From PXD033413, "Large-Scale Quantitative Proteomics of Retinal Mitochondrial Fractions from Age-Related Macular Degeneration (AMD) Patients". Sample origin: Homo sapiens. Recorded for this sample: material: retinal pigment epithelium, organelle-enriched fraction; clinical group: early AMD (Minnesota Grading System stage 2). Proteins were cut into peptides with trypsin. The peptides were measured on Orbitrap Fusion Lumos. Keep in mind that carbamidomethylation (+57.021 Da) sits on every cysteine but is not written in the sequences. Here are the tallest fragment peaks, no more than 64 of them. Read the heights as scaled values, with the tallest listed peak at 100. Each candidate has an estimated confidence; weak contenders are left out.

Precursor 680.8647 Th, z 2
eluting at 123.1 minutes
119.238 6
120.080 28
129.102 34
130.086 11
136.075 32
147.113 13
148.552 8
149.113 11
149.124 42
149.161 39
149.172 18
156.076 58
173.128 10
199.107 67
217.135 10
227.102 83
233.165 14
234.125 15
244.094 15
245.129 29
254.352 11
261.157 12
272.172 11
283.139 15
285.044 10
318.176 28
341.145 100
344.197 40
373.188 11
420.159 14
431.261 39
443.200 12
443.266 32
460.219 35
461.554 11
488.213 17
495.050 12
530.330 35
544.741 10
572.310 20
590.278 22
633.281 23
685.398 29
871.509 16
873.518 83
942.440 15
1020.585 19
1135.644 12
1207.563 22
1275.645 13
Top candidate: PENFPFVVLGNK, 99%
Modified residues: none | Monoisotopic mass: 1359.7187 Da | Matched intensity: 57% | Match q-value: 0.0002 | From protein: Ras-related protein Rab-7a (RAB7A, P51149) | Precursor neutral mass: 1359.715 Da | Peptide ends: one end was not made by the enzyme | Residues the ladder does not order: P1-E2, P5-V7
Peak assignments:
120.080: immonium F
129.102: y(1)-H2O
130.086: y(1)-NH3
147.113: y(1)
199.107: a(2)
217.135: int. FP-CO
227.102: b(2)
244.094: int. EN
245.129: int. FP
261.157: y(2)
318.176: y(3)
341.145: b(3)
344.197: int. PFV
431.261: y(4)
443.266: int. PFVV
460.219: a(4)
488.213: b(4)
530.330: y(5)
873.518: y(8)
1020.585: y(9)